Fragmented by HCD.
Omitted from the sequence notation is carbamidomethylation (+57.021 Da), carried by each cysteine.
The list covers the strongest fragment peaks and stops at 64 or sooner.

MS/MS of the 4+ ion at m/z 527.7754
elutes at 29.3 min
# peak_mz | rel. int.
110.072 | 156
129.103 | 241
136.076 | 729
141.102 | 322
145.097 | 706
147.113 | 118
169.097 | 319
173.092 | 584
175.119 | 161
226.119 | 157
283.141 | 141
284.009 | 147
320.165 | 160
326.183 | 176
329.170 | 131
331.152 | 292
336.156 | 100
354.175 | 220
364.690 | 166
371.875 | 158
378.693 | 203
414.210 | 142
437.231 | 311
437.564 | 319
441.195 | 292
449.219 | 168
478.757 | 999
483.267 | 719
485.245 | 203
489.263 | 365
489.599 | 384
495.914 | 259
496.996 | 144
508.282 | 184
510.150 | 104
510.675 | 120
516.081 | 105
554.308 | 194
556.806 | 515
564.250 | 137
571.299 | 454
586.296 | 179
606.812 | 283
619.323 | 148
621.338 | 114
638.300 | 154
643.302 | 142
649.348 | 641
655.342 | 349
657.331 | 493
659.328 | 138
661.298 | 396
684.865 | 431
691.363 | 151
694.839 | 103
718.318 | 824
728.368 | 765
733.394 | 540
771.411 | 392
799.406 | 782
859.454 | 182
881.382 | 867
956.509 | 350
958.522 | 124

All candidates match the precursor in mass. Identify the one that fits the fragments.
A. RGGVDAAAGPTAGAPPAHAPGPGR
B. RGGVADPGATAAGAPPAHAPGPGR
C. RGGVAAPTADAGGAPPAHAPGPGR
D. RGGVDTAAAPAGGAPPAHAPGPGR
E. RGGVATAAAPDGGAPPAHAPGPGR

Best fit: D
Matched b and y fragment ions: 8 for A, 8 for B, 9 for C, 18 for D and 8 for E.

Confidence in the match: near certain, 99%
Peak labels: imm H 110.072, y1 175.119, internal PAG 226.119, internal PAGG 283.141, b7-18(2+) 320.165, b7(2+) 329.170, internal PAGGA 354.175, b8(2+) 364.690, y15(3+) 437.231, y15(3+) isotope 437.564, y10(2+) 478.757, y5 483.267, b5 485.245, y6 554.308, y13(2+) 571.299, b6 586.296, y14(2+) 606.812, y15(2+) 655.342, b7 657.331, y7 691.363, b8 728.368, a9 771.411, b9 799.406, y9 859.454, y10 956.509